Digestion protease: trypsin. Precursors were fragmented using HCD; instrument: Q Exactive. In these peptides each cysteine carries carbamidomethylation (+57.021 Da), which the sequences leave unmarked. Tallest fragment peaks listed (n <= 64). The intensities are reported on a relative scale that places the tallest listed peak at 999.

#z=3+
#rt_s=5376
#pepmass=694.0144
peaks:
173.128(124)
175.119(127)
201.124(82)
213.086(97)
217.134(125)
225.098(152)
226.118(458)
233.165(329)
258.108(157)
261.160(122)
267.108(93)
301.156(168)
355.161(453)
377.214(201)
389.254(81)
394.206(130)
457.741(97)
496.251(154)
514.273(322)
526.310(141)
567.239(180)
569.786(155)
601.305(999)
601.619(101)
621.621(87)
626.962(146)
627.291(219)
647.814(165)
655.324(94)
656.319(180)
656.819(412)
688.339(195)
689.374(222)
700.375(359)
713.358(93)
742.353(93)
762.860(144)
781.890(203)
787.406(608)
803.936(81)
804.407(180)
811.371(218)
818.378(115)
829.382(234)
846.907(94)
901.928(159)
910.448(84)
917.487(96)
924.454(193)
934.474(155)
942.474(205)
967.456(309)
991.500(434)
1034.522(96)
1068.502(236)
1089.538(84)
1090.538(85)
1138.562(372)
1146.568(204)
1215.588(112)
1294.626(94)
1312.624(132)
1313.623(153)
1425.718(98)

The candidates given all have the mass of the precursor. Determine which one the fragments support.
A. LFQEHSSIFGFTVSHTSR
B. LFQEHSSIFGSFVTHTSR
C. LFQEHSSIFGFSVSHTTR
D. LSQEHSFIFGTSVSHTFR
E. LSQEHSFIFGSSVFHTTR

Select C (LFQEHSSIFGFSVSHTTR). The counts of b and y ions that match are 19 for A, 20 for B, 24 for C, 11 for D and 13 for E.

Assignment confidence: secure
Annotated peaks:
mz,ion
175.119,y1
377.214,y3
514.273,y4
601.305,y5
301.156,y5²⁺
700.375,y6
787.406,y7
394.206,y7²⁺
934.474,y8
991.500,y9
496.251,y9²⁺
1138.562,y10
569.786,y10²⁺
1425.718,y13
713.358,y13²⁺
781.890,y14²⁺
910.448,y16²⁺
656.319,y17³⁺
261.160,b2
655.324,b5
742.353,b6
829.382,b7
942.474,b8
1089.538,b9
1146.568,b10
901.928,y16-NH3²⁺
811.371,b7-H2O
924.454,b8-H2O
233.165,a2
688.339,precursor-NH3³⁺
173.128,int SI-CO
201.124,int SI
225.098,int HS
258.108,int QE
267.108,int EH
1090.538,b9 M+1